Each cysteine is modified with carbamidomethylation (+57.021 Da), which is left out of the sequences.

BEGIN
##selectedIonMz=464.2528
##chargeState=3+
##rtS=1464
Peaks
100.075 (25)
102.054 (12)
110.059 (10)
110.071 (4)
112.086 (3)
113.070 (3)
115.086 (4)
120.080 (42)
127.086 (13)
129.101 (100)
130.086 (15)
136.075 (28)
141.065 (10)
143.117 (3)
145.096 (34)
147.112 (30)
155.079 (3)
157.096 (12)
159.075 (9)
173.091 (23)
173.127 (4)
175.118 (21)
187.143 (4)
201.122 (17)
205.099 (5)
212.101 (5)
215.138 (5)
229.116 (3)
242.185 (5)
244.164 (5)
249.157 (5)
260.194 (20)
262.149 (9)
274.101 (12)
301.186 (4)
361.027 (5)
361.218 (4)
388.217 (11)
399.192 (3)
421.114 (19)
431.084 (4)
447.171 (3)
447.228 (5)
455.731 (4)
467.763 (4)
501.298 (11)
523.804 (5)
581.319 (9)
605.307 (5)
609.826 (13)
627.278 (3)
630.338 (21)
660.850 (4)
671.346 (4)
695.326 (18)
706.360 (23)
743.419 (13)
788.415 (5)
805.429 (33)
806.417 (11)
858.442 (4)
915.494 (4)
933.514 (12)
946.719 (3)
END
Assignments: {"147.112": "y1 +K", "260.194": "y2 +I", "605.307": "y5 +ESE", "706.360": "y6 +T", "805.429": "y7 +V", "933.514": "y8 +K", "523.804": "y9^2 +I", "581.319": "y10^2 +D", "609.826": "y11^2 +G", "173.091": "b2 +AT", "129.101": "y1-H2O", "130.086": "y1-NH3", "242.185": "y2-H2O", "915.494": "y8-H2O", "155.079": "b2-H2O", "212.101": "b3-H2O", "145.096": "a2", "274.101": "TGD internal", "447.171": "TESE internal", "102.054": "imm E"}
Peptide call: ATGDIKVTESEIK
Confidence: 0.99
Modifications: none
Chemical formula: C59H103N15O23
Theoretical neutral mass: 1389.7351 Da
From protein: V-set domain-containing T-cell activation inhibitor 1 (VTCN1, Q7Z7D3)
Residues: 234-246
Organism: Homo sapiens
Order not shown by the fragments: A1-T2, E9-E11

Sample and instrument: The sample derives from Homo sapiens. Enzyme: trypsin. Frag. method: HCD.